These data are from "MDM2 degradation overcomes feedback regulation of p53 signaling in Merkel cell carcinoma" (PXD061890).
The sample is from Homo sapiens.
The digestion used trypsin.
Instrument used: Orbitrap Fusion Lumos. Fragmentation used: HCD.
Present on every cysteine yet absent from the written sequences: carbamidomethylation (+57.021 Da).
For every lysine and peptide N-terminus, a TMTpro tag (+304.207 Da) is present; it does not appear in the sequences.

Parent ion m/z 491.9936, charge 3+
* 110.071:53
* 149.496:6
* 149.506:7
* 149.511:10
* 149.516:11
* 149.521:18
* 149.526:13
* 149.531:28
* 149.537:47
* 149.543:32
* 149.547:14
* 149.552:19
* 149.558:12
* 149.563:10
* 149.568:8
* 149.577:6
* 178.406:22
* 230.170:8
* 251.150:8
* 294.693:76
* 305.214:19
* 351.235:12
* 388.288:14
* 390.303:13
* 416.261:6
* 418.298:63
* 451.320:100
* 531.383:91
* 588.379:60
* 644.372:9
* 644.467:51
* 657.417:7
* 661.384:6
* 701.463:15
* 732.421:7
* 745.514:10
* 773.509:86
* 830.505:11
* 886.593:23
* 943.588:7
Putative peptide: IIIELHK - firm
Monoisotopic mass: 1472.9576 Da; Precursor error: +0.9 ppm; Share of listed intensity explained: 68%; Backbone bonds with an ion: 6 of 6; Observed mass: 1472.959 Da
Annotation: 110.071 imm(H) | 251.150 internal-LH | 294.693 y2²⁺ | 305.214 whole tag | 351.235 y3²⁺ | 390.303 a1 | 418.298 b1 | 451.320 y1 | 531.383 b2 | 588.379 y2 | 644.467 b3 | 701.463 y3 | 745.514 a4 | 773.509 b4 | 830.505 y4 | 886.593 b5 | 943.588 y5